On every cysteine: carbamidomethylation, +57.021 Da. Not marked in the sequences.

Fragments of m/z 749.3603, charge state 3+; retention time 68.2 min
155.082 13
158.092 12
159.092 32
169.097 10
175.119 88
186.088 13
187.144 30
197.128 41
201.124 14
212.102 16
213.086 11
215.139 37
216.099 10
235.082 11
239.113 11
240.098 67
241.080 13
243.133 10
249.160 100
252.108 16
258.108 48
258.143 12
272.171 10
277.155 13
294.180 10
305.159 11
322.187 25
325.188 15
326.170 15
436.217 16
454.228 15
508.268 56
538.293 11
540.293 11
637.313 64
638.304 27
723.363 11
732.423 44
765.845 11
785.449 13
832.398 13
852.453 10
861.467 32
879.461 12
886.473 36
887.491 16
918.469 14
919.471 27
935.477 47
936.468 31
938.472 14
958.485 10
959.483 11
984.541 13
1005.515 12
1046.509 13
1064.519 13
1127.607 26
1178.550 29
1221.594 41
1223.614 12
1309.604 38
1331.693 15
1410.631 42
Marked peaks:
- 158.092: y1-NH3
- 159.092: imm W
- 175.119: y1
- 186.088: GQ internal
- 187.144: IT-CO internal
- 197.128: IT-H2O internal
- 215.139: IT internal
- 239.113: HT internal
- 240.098: b2-H2O
- 241.080: b2-NH3
- 243.133: IE internal
- 252.108: NH internal
- 258.108: b2
- 305.159: y2-NH3
- 322.187: y2
- 454.228: b4-H2O
- 508.268: y3
- 637.313: y4
- 765.845: y12-NH3²⁺
- 919.471: b8-H2O
- 935.477: y7
- 1046.509: y8-H2O
- 1064.519: y8
- 1178.550: y9
- 1309.604: y10
- 1410.631: y11
Candidate sequences:
1. EQITLNHTMNEGQIEWFR | 99%
Mods: none
Elemental formula: C98H148N28O31S
Calculated monoisotopic mass: 2245.0586 Da
Error: +0.2 ppm
Intensity explained: 53%
Bonds covered: 10 of 17
Observed mass: 2245.059 Da

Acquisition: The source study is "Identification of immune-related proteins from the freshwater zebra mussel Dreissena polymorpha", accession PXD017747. In terms of species, the sample is from Dreissena polymorpha. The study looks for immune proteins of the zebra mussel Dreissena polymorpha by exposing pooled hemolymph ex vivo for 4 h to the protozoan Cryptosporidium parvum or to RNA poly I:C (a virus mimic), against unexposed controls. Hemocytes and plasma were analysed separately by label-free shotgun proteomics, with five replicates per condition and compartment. The enzyme used for digestion was trypsin. Acquired on Q Exactive HF.